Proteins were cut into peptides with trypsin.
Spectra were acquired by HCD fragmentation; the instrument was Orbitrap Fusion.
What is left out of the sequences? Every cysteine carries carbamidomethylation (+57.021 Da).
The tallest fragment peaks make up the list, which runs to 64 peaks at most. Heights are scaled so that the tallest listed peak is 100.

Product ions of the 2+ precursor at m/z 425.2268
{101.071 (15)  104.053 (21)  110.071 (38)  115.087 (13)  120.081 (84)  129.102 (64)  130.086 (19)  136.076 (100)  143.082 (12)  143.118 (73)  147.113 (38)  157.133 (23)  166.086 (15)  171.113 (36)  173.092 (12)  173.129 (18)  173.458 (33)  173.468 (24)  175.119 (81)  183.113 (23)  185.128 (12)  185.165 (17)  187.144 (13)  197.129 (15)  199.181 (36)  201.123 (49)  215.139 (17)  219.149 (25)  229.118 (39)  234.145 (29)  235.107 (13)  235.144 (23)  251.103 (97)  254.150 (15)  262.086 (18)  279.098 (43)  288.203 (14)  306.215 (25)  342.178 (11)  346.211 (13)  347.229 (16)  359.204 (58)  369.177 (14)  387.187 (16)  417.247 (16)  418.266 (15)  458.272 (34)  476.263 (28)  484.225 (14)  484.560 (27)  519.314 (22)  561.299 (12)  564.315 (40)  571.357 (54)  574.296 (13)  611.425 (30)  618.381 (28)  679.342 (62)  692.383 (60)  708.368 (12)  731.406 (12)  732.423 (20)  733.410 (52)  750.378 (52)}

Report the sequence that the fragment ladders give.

Precursor: m/z 425.2268; charge: 2+; neutral mass: 848.439 Da.

y ions: C-terminus first, starting mass water plus a proton (19.018):
y1 175.119: +156.101 = R
y3 417.247: +242.128 = a mass that would fit E + L/I, or K + N
y4 564.315: +147.068 = F
y5 679.342: +115.027 = D
y6 750.378: +71.036 = A
How far from the last y ion to MH+? 99.07 = V

What the steps support is VADF{242.128}R; they leave the rest open.

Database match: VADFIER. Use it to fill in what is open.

242.128 Da is IE, whose residues add up to 242.127.
Whole peptide: calculated 848.439 Da, measured 848.439.

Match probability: 0.85
Ions assigned:
- F immonium, 120.081
- a2, 143.118
- b2, 171.113
- y1, 175.119
- y3, 417.247
- y4, 564.315
- y5, 679.342
- y6, 750.378